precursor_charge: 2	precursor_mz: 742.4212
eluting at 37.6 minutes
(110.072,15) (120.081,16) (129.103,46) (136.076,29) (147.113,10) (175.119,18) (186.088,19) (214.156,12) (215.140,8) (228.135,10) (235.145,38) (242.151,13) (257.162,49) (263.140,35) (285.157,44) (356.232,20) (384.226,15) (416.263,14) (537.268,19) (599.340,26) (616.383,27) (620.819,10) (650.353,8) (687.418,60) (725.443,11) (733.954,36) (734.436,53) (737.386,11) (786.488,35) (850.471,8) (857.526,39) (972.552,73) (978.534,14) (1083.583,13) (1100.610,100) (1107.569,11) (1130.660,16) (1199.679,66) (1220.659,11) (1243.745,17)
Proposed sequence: GAGVVQDAVASIGALR (0.99)
Modified residues: none
Theoretical neutral mass: 1482.8154 Da
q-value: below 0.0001
Protein: Methyl-accepting chemotaxis protein (DVU_2295, Q729Q4)
Position in protein: 571-586
Organism: Nitratidesulfovibrio vulgaris
Measured neutral mass: 1482.828 Da
Peak assignments: [(175.119, "y1"), (186.088, "b3"), (228.135, "internal VQ"), (242.151, "internal AVA"), (257.162, "a4"), (285.157, "b4"), (356.232, "a5"), (384.226, "b5"), (416.263, "y4"), (616.383, "y6"), (687.418, "y7"), (786.488, "y8"), (857.526, "y9"), (972.552, "y10"), (1083.583, "y11-17"), (1100.610, "y11"), (1199.679, "y12")]

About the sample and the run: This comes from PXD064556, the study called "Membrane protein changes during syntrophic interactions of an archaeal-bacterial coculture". Organisms in this study: Nitratidesulfovibrio vulgaris str. Hildenborough and Methanococcus maripaludis S2. Experimental condition: material: whole cells; medium: CCMA medium, anaerobic, 37 °C; time: stationary phase. The proteins were cleaved with trypsin. Setup: Orbitrap Exploris 480, HCD.